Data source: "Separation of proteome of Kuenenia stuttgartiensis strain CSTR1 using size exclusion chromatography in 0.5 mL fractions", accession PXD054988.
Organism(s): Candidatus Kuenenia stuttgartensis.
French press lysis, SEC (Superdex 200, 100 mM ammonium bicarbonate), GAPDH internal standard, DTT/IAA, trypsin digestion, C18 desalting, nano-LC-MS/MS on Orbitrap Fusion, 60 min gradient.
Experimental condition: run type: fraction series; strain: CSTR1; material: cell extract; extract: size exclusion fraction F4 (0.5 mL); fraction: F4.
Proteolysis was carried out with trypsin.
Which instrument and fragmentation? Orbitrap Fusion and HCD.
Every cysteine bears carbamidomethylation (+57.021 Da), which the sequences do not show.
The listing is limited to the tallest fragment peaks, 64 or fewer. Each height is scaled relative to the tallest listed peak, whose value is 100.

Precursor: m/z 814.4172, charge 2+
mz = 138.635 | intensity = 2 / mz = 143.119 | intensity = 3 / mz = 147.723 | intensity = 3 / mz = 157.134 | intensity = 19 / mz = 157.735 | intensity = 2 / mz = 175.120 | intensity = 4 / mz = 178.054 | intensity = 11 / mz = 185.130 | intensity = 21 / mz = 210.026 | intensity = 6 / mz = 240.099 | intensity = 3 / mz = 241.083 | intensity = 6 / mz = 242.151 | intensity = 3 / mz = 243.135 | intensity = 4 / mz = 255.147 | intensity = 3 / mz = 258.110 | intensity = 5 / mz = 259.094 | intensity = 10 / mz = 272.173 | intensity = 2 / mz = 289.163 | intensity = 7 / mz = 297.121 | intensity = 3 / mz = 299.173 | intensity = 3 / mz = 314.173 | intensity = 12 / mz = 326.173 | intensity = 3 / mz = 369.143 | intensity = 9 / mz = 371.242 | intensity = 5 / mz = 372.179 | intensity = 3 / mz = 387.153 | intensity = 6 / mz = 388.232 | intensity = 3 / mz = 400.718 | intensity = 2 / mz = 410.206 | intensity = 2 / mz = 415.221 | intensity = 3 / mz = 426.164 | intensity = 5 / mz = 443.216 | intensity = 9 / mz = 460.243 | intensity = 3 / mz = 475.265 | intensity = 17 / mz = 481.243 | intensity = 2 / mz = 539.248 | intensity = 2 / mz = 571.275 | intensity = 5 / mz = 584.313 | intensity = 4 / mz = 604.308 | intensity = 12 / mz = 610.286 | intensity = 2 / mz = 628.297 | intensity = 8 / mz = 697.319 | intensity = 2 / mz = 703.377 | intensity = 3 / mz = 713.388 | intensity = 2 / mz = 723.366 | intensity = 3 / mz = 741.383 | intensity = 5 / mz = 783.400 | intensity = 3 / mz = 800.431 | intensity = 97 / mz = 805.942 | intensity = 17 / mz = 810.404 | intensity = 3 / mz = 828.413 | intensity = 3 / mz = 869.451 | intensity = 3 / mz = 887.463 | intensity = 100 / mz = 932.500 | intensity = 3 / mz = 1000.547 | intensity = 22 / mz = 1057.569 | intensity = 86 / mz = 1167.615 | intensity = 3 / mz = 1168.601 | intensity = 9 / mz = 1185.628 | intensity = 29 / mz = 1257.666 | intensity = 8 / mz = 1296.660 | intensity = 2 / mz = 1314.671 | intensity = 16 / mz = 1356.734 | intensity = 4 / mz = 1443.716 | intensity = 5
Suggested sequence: ALEEQGLSPVESVNR (prob. 0.99)
Precursor error: -0.9 ppm
Backbone bonds with an ion: 13 of 14
Order not fixed by the main ion series: A1-L2
What each peak is:
* 887.463 = y8
* 800.431 = y7
* 1057.569 = y10
* 1185.628 = y11
* 1000.547 = y9
* 185.130 = b2
* 157.134 = a2
* 475.265 = y4
* 1314.671 = y12
* 604.308 = y5
* 314.173 = b3
* 259.094 = EE internal
* 443.216 = b4
* 1168.601 = y11-NH3
* 369.143 = EEQ-H2O internal
* 628.297 = b6
* 289.163 = y2
* 241.083 = EE-H2O internal
* 387.153 = EEQ internal
* 1443.716 = y13
* 571.275 = b5
* 741.383 = b7
* 258.110 = EQ internal
* 584.313 = y11-H2O++
* 175.120 = y1
* 243.135 = LE internal
* 372.179 = LEE internal
* 388.232 = y3
* 703.377 = y6
* 299.173 = QGL internal
* 828.413 = b8
* 810.404 = b8-H2O
* 326.173 = PVE internal
* 869.451 = y8-H2O
* 240.099 = EQ-H2O internal
* 723.366 = b7-H2O
* 1167.615 = y11-H2O
* 415.221 = a4
* 783.400 = y7-NH3
* 610.286 = b6-H2O
* 400.718 = y7++
* 713.388 = a7
* 1296.660 = y12-H2O
Likely co-fragmented peptide: RVGGATYQVPVEVPR (2+, m/z 814.45): y2 272.173, y3 371.242, b9 932.500, b12 1257.666, b13 1356.734